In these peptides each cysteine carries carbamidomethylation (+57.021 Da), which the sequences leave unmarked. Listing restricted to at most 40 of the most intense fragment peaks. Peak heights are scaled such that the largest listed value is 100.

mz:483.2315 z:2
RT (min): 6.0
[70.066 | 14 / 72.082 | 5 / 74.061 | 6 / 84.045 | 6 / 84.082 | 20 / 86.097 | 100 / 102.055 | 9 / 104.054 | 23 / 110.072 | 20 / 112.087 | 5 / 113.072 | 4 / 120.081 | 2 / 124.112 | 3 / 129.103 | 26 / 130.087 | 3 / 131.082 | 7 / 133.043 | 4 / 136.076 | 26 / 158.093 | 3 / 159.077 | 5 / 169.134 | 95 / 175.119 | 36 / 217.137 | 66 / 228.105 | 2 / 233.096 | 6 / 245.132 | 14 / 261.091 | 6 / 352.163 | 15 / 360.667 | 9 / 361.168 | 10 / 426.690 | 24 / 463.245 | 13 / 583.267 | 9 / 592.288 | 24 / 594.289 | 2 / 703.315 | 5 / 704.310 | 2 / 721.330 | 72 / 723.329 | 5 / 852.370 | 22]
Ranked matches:
1) LMEECKR [99%]
Modifications: only the fixed ones
Molecular formula: C38H68N12O13S2
Calculated mass: 964.4470 Da
Precursor mass error: +1.5 ppm
Explained intensity: 67%
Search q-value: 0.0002
Protein: Vesicle-associated membrane protein-associated protein A (Vapa, Q9WV55)
Taxon: Mus musculus
Order not fixed by the main ion series: C5-K6
Annotation:
[70.066 | 14 [?] / 72.082 | 5 [?] / 74.061 | 6 [?] / 84.045 | 6 [imm(E-H2O)] / 84.082 | 20 [imm(K-NH3)] / 86.097 | 100 [imm(L/I)] / 102.055 | 9 [imm(E)] / 104.054 | 23 [imm(M)] / 110.072 | 20 [?] / 112.087 | 5 [imm(R-NH3)] / 113.072 | 4 [?] / 120.081 | 2 [?] / 124.112 | 3 [?] / 129.103 | 26 [?] / 130.087 | 3 [?] / 131.082 | 7 [?] / 133.043 | 4 [imm(C(cam))] / 136.076 | 26 [?] / 158.093 | 3 [y1-NH3] / 159.077 | 5 [?] / 169.134 | 95 [?] / 175.119 | 36 [y1] / 217.137 | 66 [a2] / 228.105 | 2 [?] / 233.096 | 6 [int(ME-CO)] / 245.132 | 14 [b2] / 261.091 | 6 [int(ME)] / 352.163 | 15 [y5-H2O(2+)] / 360.667 | 9 [?] / 361.168 | 10 [y5(2+)] / 426.690 | 24 [y6(2+)] / 463.245 | 13 [y3] / 583.267 | 9 [?] / 592.288 | 24 [y4] / 594.289 | 2 [?] / 703.315 | 5 [y5-H2O] / 704.310 | 2 [y5-NH3] / 721.330 | 72 [y5] / 723.329 | 5 [?] / 852.370 | 22 [y6]]

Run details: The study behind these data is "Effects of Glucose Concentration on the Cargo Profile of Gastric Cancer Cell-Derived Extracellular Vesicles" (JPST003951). The analysed material came from Mus musculus. Experimental condition: strain: GAN-KP gastric cancer cells; material: extracellular vesicles from conditioned medium. Digestion was done with trypsin. Instrument used: Q Exactive.